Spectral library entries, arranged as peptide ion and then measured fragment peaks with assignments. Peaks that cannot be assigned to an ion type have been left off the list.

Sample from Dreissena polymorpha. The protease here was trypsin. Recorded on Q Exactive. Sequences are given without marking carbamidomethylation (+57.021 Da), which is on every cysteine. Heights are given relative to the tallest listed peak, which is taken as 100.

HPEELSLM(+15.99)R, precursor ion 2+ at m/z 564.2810
(110.072, 100) "imm H"
(86.097, 51) "imm L/I"
(926.496, 46) "y_8-CH4SO"
(235.119, 42) "b_2"
(555.273, 29) "parent-H2O^2+"
(829.440, 28) "y_7-CH4SO"
(700.397, 26) "y_6-CH4SO"
(175.119, 26) "y_1"
(346.150, 19) "b_3-H2O"
(495.752, 16) "y_8^2+"
(247.107, 15) "b_4^2+"
(532.282, 14) "parent-CH4SO^2+"
(990.487, 13) "y_8"
(764.394, 12) "y_6"
(463.748, 12) "y_8-CH4SO^2+"
(102.055, 11) "imm E"
(893.431, 11) "y_7"
(84.045, 10) "imm E-H2O"
(158.092, 8) "y_1-NH3"
(356.144, 8) "PEE internal"
(522.272, 3) "y_4"
(635.353, 3) "y_5"
Probability correct: 99%

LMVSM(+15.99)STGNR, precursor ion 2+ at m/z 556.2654
(217.137, 100) "a_2"
(86.097, 76) "imm L/I"
(704.330, 69) "y_7-CH4SO"
(803.400, 67) "y_8-CH4SO"
(245.132, 61) "b_2"
(768.331, 43) "y_7"
(534.262, 34) "y_5"
(867.398, 29) "y_8"
(175.119, 17) "y_1"
(617.302, 14) "y_6-CH4SO"
(104.053, 12) "imm M"
(681.298, 10) "y_6"
(447.229, 10) "y_4"
(934.439, 8) "y_9-CH4SO"
(346.181, 7) "y_3"
(341.150, 6) "y_6^2+"
(998.448, 3) "y_9"
(87.056, 3) "imm N"
(129.113, 3) "imm R"
(384.669, 3) "y_7^2+"
Probability correct: 99%

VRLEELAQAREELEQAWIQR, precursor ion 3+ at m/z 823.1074
(175.119, 100) "y_1"
(1106.579, 74) "y_18^2+"
(239.150, 69) "b_2-NH3"
(1026.528, 49) "b_17^2+"
(933.485, 48) "b_16^2+"
(920.985, 46) "y_15^2+"
(985.508, 40) "y_16^2+"
(712.881, 36) "b_12^2+"
(286.150, 35) "y_2-NH3"
(833.936, 33) "b_14^2+"
(801.437, 33) "y_6"
(1147.102, 32) "b_19^2+"
(1043.571, 31) "y_8"
(1050.042, 31) "y_17^2+"
(627.350, 31) "b_5"
(930.484, 29) "y_7"
(303.177, 25) "y_2"
(1301.659, 23) "y_10"
(864.443, 22) "y_14^2+"
(498.304, 22) "b_4"
(1083.077, 21) "b_18^2+"
(811.455, 20) "b_7"
(1172.609, 20) "y_9"
(602.340, 20) "y_4"
(583.838, 19) "b_10^2+"
(256.176, 18) "b_2"
Probability correct: 99%